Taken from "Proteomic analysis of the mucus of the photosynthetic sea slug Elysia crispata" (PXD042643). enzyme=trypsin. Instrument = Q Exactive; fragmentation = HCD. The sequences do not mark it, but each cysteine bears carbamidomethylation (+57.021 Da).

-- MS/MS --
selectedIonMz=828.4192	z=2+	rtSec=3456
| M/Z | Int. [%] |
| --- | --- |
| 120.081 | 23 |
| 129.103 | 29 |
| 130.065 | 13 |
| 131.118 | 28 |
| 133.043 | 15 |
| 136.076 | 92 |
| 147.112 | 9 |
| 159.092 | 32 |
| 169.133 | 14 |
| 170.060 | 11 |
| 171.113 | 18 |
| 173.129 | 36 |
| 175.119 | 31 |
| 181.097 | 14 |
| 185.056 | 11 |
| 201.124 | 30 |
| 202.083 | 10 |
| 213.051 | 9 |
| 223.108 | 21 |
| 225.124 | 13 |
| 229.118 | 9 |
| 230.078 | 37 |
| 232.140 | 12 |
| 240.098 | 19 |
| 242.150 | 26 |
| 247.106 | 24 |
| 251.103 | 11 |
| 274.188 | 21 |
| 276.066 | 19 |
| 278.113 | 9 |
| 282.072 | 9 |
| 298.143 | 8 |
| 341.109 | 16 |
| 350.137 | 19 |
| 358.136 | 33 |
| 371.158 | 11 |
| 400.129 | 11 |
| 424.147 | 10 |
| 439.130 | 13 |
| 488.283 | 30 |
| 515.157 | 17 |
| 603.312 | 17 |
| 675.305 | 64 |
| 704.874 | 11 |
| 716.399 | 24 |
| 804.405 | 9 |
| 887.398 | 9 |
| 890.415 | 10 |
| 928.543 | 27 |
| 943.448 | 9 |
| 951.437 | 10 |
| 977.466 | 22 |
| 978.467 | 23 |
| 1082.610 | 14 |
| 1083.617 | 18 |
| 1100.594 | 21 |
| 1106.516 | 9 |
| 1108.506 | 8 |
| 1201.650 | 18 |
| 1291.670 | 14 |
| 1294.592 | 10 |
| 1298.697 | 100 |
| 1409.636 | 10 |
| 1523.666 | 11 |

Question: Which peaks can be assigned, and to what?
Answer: 175.119 y1 | 488.283 y4 | 603.312 y5 | 716.399 y6 | 928.543 y8 | 1100.594 y10 | 1201.650 y11 | 1298.697 y12 | 230.078 b2 | 358.136 b3 | 704.874 y13-H2O++ | 213.051 b2-NH3 | 341.109 b3-NH3 | 202.083 a2 | 371.158 internal-PTGD

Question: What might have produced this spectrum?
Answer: NDQPTGDVLLDEALR (0.99)

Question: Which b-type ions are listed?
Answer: b2 and b3.

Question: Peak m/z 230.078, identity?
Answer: The identity of the m/z 230.078 peak is b2: the first 2 residues (ND), charge 1+.

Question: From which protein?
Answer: Golgi phosphoprotein 3 (RRG08_056142, A0AAE0YS38), residues 114 to 128.